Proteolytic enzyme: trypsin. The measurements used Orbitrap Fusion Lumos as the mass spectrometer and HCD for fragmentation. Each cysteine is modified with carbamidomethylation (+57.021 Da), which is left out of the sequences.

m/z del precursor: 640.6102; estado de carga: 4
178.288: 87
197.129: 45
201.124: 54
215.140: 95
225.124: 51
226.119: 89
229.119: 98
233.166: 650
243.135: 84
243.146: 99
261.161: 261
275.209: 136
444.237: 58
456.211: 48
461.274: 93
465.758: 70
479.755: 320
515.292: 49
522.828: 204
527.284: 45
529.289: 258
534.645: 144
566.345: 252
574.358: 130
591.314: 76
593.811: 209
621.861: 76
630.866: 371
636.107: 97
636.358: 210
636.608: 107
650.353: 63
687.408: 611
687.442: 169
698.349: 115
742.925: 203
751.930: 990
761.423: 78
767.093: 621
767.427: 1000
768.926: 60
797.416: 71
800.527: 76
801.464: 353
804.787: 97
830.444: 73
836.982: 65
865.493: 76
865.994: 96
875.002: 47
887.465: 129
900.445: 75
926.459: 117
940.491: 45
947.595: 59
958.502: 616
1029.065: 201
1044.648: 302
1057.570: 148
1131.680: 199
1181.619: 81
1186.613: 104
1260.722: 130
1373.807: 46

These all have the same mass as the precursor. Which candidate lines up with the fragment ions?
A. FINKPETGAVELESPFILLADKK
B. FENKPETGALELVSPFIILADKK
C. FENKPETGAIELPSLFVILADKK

Option A. The matched b and y ions number 33 for A, 11 for B and 6 for C.

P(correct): 99%
Labelled peaks: 275.209 = y2+ | 461.274 = y4+ | 574.358 = y5+ | 687.442 = y6+ | 800.527 = y7+ | 947.595 = y8+ | 1044.648 = y9+ | 522.828 = y9++ | 1131.680 = y10+ | 566.345 = y10++ | 1260.722 = y11+ | 630.866 = y11++ | 1373.807 = y12+ | 687.408 = y12++ | 751.930 = y13++ | 801.464 = y14++ | 534.645 = y14+++ | 836.982 = y15++ | 865.493 = y16++ | 1029.065 = y19++ | 767.093 = y21+++ | 804.787 = y22+++ | 261.161 = b2+ | 830.444 = b7+ | 887.465 = b8+ | 444.237 = b8++ | 958.502 = b9+ | 479.755 = b9++ | 1057.570 = b10+ | 529.289 = b10++ | 1186.613 = b11+ | 593.811 = b11++ | 650.353 = b12++ | 621.861 = y11-H2O++ | 742.925 = y13-H2O++ | 940.491 = b9-H2O+ | 233.166 = a2+ | 636.107 = p-H2O++++ | 636.358 = p-NH3++++ | 201.124 = internal VE-CO | 215.140 = internal EL-CO | 225.124 = internal EL-H2O | 229.119 = internal VE | 243.135 = internal EL | 243.146 = internal NK | 456.211 = internal PETGA | 636.608 = p-NH3++++ isotope | 767.427 = y21+++ isotope | 865.994 = y16++ isotope